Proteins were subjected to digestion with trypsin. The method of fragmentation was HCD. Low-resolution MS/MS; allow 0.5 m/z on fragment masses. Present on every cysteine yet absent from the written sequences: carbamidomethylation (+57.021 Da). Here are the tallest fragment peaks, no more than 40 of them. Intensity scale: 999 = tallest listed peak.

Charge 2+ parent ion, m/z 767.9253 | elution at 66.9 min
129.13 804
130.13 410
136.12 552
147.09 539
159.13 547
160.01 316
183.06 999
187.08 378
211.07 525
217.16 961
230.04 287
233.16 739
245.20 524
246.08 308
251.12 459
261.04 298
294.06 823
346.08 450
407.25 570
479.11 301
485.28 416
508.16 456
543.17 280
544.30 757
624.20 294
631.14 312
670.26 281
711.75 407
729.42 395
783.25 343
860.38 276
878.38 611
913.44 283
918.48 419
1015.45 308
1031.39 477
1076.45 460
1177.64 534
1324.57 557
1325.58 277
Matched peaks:
  129.13 y1-H2O
  136.12 immonium Y
  147.09 y1
  183.06 a2
  211.07 b2
  294.06 y2
  407.25 y3
  544.30 y4
  860.38 b7-H2O
  878.38 b7
  913.44 y7
  1076.45 y8
  1177.64 y9
  1324.57 y10
  1325.58 y10 M+1
Likeliest peptide: IPFTYQQLHIFK
Conf.: confident
Alternatives: nothing close
Chemical formula: C76H111N17O17 | Error: +1.1 ppm | Measured neutral mass: 1533.836 Da | Residues whose order the peaks leave open: I1-P2